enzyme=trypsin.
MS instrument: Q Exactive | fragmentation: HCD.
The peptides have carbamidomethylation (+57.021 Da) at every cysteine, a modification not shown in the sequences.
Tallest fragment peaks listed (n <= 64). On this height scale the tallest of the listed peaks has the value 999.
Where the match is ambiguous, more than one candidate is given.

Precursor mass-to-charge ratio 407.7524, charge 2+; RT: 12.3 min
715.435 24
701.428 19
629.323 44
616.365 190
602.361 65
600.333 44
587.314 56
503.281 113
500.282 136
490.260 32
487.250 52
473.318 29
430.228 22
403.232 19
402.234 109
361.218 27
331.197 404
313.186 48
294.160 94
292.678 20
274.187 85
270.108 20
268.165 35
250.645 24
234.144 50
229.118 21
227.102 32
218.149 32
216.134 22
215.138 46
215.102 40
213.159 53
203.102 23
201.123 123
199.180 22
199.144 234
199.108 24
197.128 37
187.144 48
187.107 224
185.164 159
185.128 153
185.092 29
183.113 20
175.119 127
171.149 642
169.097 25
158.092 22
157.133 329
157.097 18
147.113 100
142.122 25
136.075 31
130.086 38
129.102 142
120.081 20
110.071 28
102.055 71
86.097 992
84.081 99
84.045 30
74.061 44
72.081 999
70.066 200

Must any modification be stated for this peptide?
No.

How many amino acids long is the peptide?
Its length is 8 residues.

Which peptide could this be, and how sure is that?
VVITAPSK 90%

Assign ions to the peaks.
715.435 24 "y7"
701.428 19 "none"
629.323 44 "none"
616.365 190 "y6"
602.361 65 "none"
600.333 44 "none"
587.314 56 "none"
503.281 113 "y5"
500.282 136 "none"
490.260 32 "none"
487.250 52 "none"
473.318 29 "none"
430.228 22 "none"
403.232 19 "none"
402.234 109 "y4"
361.218 27 "none"
331.197 404 "y3"
313.186 48 "y3-H2O"
294.160 94 "none"
292.678 20 "none"
274.187 85 "none"
270.108 20 "none"
268.165 35 "none"
250.645 24 "none"
234.144 50 "y2"
229.118 21 "none"
227.102 32 "none"
218.149 32 "none"
216.134 22 "y2-H2O"
215.138 46 "IT internal"
215.102 40 "none"
213.159 53 "VI internal"
203.102 23 "none"
201.123 123 "none"
199.180 22 "none"
199.144 234 "b2"
199.108 24 "none"
197.128 37 "IT-H2O internal"
187.144 48 "IT-CO internal"
187.107 224 "none"
185.164 159 "VI-CO internal"
185.128 153 "none"
185.092 29 "PS internal"
183.113 20 "none"
175.119 127 "none"
171.149 642 "a2"
169.097 25 "AP internal"
158.092 22 "none"
157.133 329 "none"
157.097 18 "PS-CO internal"
147.113 100 "y1"
142.122 25 "none"
136.075 31 "none"
130.086 38 "y1-NH3"
129.102 142 "y1-H2O"
120.081 20 "none"
110.071 28 "none"
102.055 71 "none"
86.097 992 "immonium L/I"
84.081 99 "immonium K-NH3"
84.045 30 "none"
74.061 44 "immonium T"
72.081 999 "immonium V"
70.066 200 "immonium P"

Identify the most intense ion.
It is immonium V at m/z 72.081: the immonium ion of valine.

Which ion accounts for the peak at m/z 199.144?
That peak, m/z 199.144, is b2: the first 2 residues (VV), charge 1+.

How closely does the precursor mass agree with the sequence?
Expected m/z 407.7553; deviation -7.1 ppm.